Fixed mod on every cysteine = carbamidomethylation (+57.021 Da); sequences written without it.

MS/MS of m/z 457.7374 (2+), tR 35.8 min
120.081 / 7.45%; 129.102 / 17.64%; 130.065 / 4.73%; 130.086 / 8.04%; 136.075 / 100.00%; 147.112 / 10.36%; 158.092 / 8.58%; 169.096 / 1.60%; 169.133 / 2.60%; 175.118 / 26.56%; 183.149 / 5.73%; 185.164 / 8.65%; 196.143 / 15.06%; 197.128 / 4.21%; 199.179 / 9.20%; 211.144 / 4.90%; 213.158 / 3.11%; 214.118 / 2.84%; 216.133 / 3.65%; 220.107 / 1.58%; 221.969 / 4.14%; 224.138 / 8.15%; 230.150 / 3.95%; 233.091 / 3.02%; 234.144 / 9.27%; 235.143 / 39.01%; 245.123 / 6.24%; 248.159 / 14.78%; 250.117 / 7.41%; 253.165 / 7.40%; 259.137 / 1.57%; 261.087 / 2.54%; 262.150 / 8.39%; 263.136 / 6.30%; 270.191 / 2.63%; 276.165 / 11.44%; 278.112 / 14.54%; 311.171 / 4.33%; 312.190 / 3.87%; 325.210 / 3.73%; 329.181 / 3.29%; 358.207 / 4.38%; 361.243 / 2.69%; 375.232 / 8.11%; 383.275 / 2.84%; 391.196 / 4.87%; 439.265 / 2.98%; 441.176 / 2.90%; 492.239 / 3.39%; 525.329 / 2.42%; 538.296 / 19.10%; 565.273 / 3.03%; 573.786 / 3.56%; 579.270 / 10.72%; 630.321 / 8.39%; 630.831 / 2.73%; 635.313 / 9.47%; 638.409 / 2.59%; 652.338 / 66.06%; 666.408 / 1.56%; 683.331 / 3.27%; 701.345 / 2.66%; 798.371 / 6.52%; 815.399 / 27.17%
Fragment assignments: 175.118 is y1 +R, 262.150 is y2 +S, 375.232 is y3 +L, 538.296 is y4 +Y, 652.338 is y5 +N, 815.399 is y6 +Y, 263.136 is b2 +VY, 158.092 is y1-NH3, 245.123 is y2-NH3, 358.207 is y3-NH3, 798.371 is y6-NH3, 635.313 is b5-H2O, 235.143 is a2, 250.117 is internal YN-CO, 278.112 is internal YN, 391.196 is internal NYL, 441.176 is internal YNY, 136.075 is immonium Y
Best match: VYNYLSR (confidence 0.99)
Modified residues: none | Share of listed intensity explained: 60% | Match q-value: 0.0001 | Order taken from the database: none

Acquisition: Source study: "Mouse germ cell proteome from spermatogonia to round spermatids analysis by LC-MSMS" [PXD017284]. Sample source (organism): Mus musculus. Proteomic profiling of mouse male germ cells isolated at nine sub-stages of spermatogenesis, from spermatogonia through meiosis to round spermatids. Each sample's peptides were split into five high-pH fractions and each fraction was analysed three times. Conditions of this sample: material: male germ cells; fraction: fraction 5. Protease: trypsin. Data were collected with HCD fragmentation on Q Exactive HF.